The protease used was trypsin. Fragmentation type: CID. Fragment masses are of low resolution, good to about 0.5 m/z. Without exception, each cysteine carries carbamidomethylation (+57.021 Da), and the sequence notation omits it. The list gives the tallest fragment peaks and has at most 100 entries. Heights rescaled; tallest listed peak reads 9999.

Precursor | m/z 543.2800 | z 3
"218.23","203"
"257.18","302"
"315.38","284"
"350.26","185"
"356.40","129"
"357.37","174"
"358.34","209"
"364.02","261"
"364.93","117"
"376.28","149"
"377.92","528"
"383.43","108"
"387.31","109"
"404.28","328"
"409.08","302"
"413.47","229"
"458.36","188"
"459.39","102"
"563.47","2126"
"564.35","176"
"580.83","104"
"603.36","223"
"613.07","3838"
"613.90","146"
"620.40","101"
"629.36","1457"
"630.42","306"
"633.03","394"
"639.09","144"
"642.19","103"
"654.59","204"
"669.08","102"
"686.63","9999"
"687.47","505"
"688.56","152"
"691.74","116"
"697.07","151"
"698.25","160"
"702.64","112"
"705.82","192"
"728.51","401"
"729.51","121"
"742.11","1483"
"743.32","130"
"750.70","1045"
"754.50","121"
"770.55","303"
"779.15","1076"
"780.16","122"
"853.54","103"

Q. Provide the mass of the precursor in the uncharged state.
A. Multiplying (m/z − 1.00728) by 3 gives a neutral mass of 1626.818 Da.

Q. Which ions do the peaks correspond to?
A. y2 = 218.23; y6 = 629.36; y6^2 = 315.38; y7 = 728.51; y10^2 = 563.47; y12^2 = 686.63; y13^2 = 750.70; y14^2 = 779.15; b3 = 257.18; y11^2 or b11^2 = 613.07; y6 M+1 = 630.42; y7 M+1 = 729.51

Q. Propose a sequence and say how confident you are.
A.
  AGQFVM[+15.9949]LHVPQGEAK - near certain, 98%

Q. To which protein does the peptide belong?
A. Phenol 2-monooxygenase (B9G79_07045, A0A1Z3N7A6, Bdellovibrio bacteriovorus), residues 39 to 53.

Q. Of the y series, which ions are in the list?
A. y2, y6, y7, y10, y12, y13 and y14.